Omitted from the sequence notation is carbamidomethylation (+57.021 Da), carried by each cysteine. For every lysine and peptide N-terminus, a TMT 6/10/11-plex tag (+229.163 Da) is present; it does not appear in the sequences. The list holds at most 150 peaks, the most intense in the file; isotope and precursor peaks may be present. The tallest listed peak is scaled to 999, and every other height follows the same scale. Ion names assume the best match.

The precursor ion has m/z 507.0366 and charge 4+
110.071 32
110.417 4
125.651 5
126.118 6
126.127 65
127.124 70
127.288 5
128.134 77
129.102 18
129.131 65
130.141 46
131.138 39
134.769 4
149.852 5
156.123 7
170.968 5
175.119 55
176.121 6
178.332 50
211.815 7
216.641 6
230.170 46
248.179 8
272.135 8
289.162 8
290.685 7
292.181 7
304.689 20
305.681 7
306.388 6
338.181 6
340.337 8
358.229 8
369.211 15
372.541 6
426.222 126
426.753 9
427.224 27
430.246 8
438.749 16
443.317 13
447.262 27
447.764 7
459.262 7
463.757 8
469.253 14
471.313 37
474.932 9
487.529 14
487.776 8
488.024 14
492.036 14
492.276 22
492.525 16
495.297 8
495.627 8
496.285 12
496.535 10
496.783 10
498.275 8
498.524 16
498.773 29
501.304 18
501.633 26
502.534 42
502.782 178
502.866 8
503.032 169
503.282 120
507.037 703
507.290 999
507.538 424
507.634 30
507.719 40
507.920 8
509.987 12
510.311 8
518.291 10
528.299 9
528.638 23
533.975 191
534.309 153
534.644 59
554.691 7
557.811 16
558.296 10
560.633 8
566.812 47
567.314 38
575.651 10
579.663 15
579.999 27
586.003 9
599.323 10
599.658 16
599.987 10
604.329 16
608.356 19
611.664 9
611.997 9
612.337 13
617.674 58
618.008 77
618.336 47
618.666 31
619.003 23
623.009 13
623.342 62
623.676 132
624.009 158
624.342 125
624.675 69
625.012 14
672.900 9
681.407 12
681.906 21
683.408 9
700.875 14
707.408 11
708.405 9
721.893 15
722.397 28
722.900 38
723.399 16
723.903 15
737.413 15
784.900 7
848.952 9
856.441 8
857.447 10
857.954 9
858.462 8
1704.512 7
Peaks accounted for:
175.119 → y1 +R
289.162 → y2 +N
426.222 → y3 +H
518.291 → y6++ +HKD
566.812 → y7++ +P
430.246 → y8+++ +R
575.651 → y12+++
358.229 → b2 +AG
471.313 → b3 +L
304.689 → b4++ +H
737.413 → b5 +E
369.211 → b5++
447.262 → b6++ +R
495.627 → b9+++ +PHK
533.975 → b10+++ +D
579.663 → b11+++ +H
617.674 → b12+++ +N
272.135 → y2-NH3
557.811 → y7-H2O++
558.296 → y7-NH3++
700.875 → y9-NH3++
438.749 → b6-NH3++
443.317 → a3
502.534 → precursor-H2O++++
502.782 → precursor-NH3++++
507.037 → precursor++++
707.408 → internal PHKD
110.071 → imm(H)
230.170 → whole tag
126.118 → reporter ion
126.127 → reporter ion
127.124 → reporter ion
128.134 → reporter ion
129.131 → reporter ion
130.141 → reporter ion
131.138 → reporter ion
176.121 → y1 isotope
427.224 → y3 isotope
447.764 → b6++ isotope
503.032 → precursor-NH3++++ isotope
503.282 → precursor-NH3++++ 2nd isotope
507.290 → precursor++++ isotope
507.538 → precursor++++ 2nd isotope
534.309 → b10+++ isotope
534.644 → b10+++ 2nd isotope
567.314 → y7++ isotope
579.999 → b11+++ isotope
618.008 → b12+++ isotope
618.336 → b12+++ 2nd isotope
618.666 → b12+++ 3rd isotope
708.405 → internal PHKD isotope
Shortlist: {"AGLHERPHKDHNR": "high, 99%"}
Molecular formula: C81[13C]8H143N29[15N]2O23
Monoisotopic mass: 2024.1182 Da
Precursor error: -0.5 ppm
Matched intensity: 74%
Bond coverage: 11 of 12
Protein match: Ubiquitin carboxyl-terminal hydrolase 42 (USP42, Q9H9J4)
Location: 1086-1098
Protein's organism: Homo sapiens
Precursor neutral mass: 2024.117 Da
Order not fixed by the main ion series: H8-K9

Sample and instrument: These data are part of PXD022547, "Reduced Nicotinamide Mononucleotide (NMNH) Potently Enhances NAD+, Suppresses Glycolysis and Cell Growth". The sample was obtained from Homo sapiens. The proteins were cleaved with trypsin. Instrument: Orbitrap Fusion Lumos; fragmentation: HCD.